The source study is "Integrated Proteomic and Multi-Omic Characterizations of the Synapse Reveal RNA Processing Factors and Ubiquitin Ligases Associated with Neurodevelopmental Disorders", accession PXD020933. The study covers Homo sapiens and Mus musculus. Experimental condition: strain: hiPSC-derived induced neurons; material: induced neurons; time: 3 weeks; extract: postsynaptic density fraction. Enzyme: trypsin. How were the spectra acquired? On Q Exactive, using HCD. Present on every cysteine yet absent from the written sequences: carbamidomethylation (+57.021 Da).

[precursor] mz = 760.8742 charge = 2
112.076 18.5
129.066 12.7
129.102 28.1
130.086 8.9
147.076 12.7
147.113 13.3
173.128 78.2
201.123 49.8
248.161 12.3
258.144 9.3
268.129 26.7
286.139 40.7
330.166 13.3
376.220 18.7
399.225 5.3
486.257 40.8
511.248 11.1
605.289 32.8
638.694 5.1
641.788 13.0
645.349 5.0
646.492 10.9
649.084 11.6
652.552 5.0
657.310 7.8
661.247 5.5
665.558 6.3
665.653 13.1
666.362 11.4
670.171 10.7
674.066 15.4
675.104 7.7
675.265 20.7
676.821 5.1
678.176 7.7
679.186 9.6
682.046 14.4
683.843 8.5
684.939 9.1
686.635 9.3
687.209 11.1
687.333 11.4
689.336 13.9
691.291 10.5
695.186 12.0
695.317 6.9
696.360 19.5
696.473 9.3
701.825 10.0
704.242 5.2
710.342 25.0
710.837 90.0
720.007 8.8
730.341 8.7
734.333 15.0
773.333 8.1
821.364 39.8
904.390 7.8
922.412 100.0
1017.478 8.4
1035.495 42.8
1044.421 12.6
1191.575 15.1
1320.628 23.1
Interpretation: TVEK(+27.99)ITSEGGDGATK, 0.90
Mods: formylation on K4 | Theoretical neutral mass: 1519.7366 Da | Share of listed intensity explained: 55% | Bonds covered: 10 of 14 | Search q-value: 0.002 | Residues whose order the peaks leave open: T1-V2, G9-D11, G12-A13
What each peak is:
147.113,y1
248.161,y2
376.220,y4
605.289,y7
734.333,y8
821.364,y9
922.412,y10
1035.495,y11
1191.575,y12
1320.628,y13
201.123,b2
330.166,b3
486.257,b4
129.102,y1-H2O
130.086,y1-NH3
1017.478,y11-H2O
173.128,a2
129.066,int GA
258.144,int EK(+27.99)-CO
268.129,int EK(+27.99)-H2O
286.139,int EK(+27.99)
399.225,int EK(+27.99)I